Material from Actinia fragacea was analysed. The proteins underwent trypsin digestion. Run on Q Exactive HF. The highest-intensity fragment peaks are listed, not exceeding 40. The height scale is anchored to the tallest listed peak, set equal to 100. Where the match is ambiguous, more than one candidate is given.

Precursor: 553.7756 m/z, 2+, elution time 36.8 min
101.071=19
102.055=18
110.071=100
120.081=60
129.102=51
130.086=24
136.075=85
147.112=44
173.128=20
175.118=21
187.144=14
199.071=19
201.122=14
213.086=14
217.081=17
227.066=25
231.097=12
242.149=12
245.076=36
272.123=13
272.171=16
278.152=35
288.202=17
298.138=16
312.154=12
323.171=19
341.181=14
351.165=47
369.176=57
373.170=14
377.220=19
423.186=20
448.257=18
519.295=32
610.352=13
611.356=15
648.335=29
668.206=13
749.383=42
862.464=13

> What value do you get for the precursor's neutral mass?
It comes to 1105.537 Da, via (m/z − 1.00728) × 2.

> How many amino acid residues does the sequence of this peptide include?
Peptide length = 10 residues.

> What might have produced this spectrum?
EDLTEAAVMK (confidence 0.99)

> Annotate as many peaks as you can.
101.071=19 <?>
102.055=18 <a1+>
110.071=100 <?>
120.081=60 <?>
129.102=51 <y1-H2O+>
130.086=24 <y1-NH3+>
136.075=85 <?>
147.112=44 <y1+>
173.128=20 <?>
175.118=21 <?>
187.144=14 <?>
199.071=19 <?>
201.122=14 <?>
213.086=14 <?>
217.081=17 <a2+>
227.066=25 <b2-H2O+>
231.097=12 <?>
242.149=12 <int(AAV)>
245.076=36 <b2+>
272.123=13 <int(EAA)>
272.171=16 <?>
278.152=35 <y2+>
288.202=17 <?>
298.138=16 <?>
312.154=12 <?>
323.171=19 <?>
341.181=14 <?>
351.165=47 <?>
369.176=57 <?>
373.170=14 <int(TEAA)>
377.220=19 <y3+>
423.186=20 <?>
448.257=18 <y4+>
519.295=32 <y5+>
610.352=13 <?>
611.356=15 <?>
648.335=29 <y6+>
668.206=13 <?>
749.383=42 <y7+>
862.464=13 <y8+>

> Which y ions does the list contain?
y1, y2, y3, y4, y5, y6, y7 and y8.

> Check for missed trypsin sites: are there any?
No, none.

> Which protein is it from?
Coactosin-like protein (LOC116291949, A0A6P8HQV9, Actinia tenebrosa), residues 125 to 134.